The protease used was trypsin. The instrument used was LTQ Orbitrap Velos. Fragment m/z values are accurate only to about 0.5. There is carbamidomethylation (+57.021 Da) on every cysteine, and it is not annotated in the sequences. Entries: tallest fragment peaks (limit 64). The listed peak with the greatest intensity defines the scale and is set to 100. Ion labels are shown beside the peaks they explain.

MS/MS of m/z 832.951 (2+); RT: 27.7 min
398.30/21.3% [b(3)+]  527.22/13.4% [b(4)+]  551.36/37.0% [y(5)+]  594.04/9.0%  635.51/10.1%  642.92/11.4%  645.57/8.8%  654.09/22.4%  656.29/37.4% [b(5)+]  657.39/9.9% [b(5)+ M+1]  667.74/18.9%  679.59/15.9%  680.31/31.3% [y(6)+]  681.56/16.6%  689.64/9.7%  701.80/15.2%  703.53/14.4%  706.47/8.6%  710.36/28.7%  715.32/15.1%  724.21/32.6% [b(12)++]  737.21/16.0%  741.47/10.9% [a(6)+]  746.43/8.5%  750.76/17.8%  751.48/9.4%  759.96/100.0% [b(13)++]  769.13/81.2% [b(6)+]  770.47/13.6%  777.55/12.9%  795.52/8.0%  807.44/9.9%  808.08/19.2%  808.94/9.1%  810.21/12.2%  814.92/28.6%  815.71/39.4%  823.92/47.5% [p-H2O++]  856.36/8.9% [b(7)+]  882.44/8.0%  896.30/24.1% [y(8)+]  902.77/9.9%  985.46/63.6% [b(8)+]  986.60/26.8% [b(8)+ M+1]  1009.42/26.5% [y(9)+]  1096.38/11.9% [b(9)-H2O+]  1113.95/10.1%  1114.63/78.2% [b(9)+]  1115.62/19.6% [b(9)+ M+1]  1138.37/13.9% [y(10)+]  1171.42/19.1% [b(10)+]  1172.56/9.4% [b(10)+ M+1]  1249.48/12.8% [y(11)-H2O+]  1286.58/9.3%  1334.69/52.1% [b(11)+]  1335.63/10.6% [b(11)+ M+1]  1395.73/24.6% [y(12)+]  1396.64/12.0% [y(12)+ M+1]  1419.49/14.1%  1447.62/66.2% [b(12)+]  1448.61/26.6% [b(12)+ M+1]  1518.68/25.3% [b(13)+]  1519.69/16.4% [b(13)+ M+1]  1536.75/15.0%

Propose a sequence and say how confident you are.
1) LRKEELSEEGYLAK (99%)